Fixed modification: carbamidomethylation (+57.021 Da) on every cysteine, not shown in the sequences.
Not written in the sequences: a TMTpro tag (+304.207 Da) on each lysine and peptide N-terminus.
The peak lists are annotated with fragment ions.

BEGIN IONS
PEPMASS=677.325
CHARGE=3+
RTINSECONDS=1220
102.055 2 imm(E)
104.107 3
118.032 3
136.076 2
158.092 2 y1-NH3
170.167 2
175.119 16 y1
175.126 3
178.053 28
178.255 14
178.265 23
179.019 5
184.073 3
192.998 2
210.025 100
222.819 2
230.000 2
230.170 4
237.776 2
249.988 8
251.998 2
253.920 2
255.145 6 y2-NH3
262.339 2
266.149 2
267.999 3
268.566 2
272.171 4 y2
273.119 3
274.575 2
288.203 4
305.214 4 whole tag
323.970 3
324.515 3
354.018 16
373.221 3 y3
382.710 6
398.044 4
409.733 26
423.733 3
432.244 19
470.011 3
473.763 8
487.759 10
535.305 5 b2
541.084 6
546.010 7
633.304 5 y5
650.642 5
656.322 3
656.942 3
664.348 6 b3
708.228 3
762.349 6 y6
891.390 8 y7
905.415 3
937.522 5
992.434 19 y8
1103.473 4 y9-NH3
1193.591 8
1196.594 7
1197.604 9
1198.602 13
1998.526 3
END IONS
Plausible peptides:
* TEEM[Oxidation]VQTEEMETPR (strong)
Modified residues: oxidation on M4
Chemical formula: C76[13C]7H137N19[15N]2O33S2
Calculated monoisotopic mass: 2028.9305 Da
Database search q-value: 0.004
From protein: BAG family molecular chaperone regulator 1 (Bag1, Q60739)
Location: 140-153
Order taken from the database: T1-E2, M4-Q6, M10-E11

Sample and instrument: Sample species: Mus musculus. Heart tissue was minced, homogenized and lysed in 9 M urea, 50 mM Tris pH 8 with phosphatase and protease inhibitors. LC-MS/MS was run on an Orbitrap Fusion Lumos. Sample conditions: material: heart. The sample was digested using trypsin. Spectra were acquired by HCD fragmentation; the instrument was Orbitrap Fusion Lumos.